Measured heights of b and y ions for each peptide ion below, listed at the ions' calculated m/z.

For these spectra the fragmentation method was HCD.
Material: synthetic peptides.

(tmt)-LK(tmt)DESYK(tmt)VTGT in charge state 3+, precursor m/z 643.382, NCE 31
177.09 1 y2
278.13 1 y3
343.25 4 b1
350.76 7 b2 2+
408.27 100 b3 2+
472.79 21 b4 2+
516.31 9 b5 2+
597.84 6 b6 2+
734.46 4 y5
776.47 4 b7 2+
793.45 4 y10 2+
815.54 1 b3
826.01 2 b8 2+
897.52 2 y6
984.56 4 y7
1113.60 11 y8
1228.63 1 y9

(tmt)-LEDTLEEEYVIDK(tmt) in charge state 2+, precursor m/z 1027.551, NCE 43
343.25 54 b1
376.28 100 y1
472.30 28 b2
491.30 22 y2
587.32 92 b3
604.39 16 y3
688.37 34 b4
703.46 7 y4
801.46 17 b5
866.52 4 y5
930.50 20 b6
1059.54 15 b7
1188.58 11 b8

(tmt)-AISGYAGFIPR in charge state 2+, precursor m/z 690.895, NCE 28
175.12 19 y1
272.17 51 y2
301.21 100 b1
385.26 9 y3
414.29 74 b2
501.32 22 b3
532.32 3 y4
558.34 10 b4
589.35 9 y5
660.38 10 y6
721.41 14 b5
792.45 10 b6
823.45 5 y7
849.47 26 b7
880.47 15 y8
967.50 47 y9
996.54 36 b8
1080.58 35 y10
1109.62 42 b9
1206.67 2 b10

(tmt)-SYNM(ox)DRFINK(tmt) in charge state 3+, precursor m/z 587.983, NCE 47
302.21 2 y3 2+
317.20 65 b1
376.28 77 y1
453.79 47 y5 2+
480.27 51 b2
490.32 100 y2
511.30 15 y6 2+
594.31 56 b3
603.40 45 y3
750.47 32 y4
1386.67 11 b9

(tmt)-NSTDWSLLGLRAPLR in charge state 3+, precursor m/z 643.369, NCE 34
175.12 44 y1
344.21 6 b1
385.26 6 y3
391.75 3 y7 2+
431.25 2 b2
448.30 4 y8 2+
456.29 9 y4
504.84 1 y9 2+
532.29 3 b3
548.35 1 y10 2+
612.39 1 y5
641.39 100 y11 2+
647.32 56 b4
698.91 3 y12 2+
736.91 7 b11 2+
749.43 4 y13 2+
772.43 7 b12 2+
782.50 2 y7
792.95 8 y14 2+
820.95 4 b13 2+
833.40 5 b5
877.49 32 b14 2+
920.43 14 b6
1033.52 7 b7

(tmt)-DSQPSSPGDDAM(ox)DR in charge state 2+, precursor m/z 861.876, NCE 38
175.12 65 y1
290.15 11 y2
345.20 55 b1
432.23 33 b2
508.22 22 y4
560.29 100 b3
623.25 16 y5
657.34 6 b4
744.37 19 b5
831.40 38 b6
892.35 7 y8
979.38 2 y9
985.48 2 b8
1100.51 30 b9
1163.46 11 y11
1215.53 21 b10
1286.57 3 b11
1378.55 3 y13
1548.63 1 b13

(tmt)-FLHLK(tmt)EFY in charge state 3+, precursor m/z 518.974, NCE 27
182.08 18 y1
314.19 100 b3 2+
329.15 16 y2
370.74 24 b4 2+
377.24 3 b1
458.19 3 y3
490.32 50 b2
533.30 8 y6 2+
549.37 71 b5 2+
613.89 42 b6 2+
627.38 42 b3
687.42 16 b7 2+
815.45 39 y4
928.53 26 y5

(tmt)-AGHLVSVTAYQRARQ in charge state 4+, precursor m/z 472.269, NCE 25
147.08 5 y1
248.15 22 b3 2+
304.69 43 b4 2+
354.22 17 b5 2+
358.23 3 b2
397.74 5 b6 2+
446.74 2 y7 2+
495.29 47 b3
497.26 10 y8 2+
533.32 1 b9 2+
546.80 11 y9 2+
580.67 22 b14 3+
590.32 100 y10 2+
608.37 6 b4
639.85 62 y11 2+
696.39 9 y12 2+

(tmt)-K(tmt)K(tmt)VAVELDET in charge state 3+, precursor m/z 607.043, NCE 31
120.07 22 y1
249.11 4 y2
364.14 2 y3
472.85 2 b2 2+
522.38 8 b3 2+
557.90 16 b4 2+
671.95 60 b6 2+
728.50 26 b7 2+
786.01 100 b8 2+
850.53 36 b9 2+

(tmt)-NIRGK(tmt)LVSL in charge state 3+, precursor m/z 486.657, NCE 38
132.10 50 y1
219.13 100 y2
307.20 35 b3 2+
318.20 4 y3
335.71 4 b4 2+
344.21 62 b1
423.29 4 y6 2+
457.30 58 b2
501.34 19 y7 2+
557.88 27 y8 2+
570.88 19 b6 2+
613.40 4 b3
620.42 12 b7 2+
663.93 4 b8 2+
670.42 12 b4
845.57 15 y6

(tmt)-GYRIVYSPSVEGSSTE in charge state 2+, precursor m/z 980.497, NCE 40
148.06 46 y1
249.11 63 y2
287.19 11 b1
336.14 6 y3
423.17 1 y4
450.26 9 b2
480.19 2 y5
583.33 13 b8 2+
606.36 25 b3
609.24 2 y6
626.85 100 b9 2+
676.38 32 b10 2+
719.44 7 b4
740.90 45 b11 2+
769.41 30 b12 2+
812.93 9 b13 2+
818.51 9 b5
892.39 2 y9
981.57 10 b6
1068.60 14 b7
1165.66 2 b8
1252.69 15 b9
1351.76 2 b10
1480.80 3 b11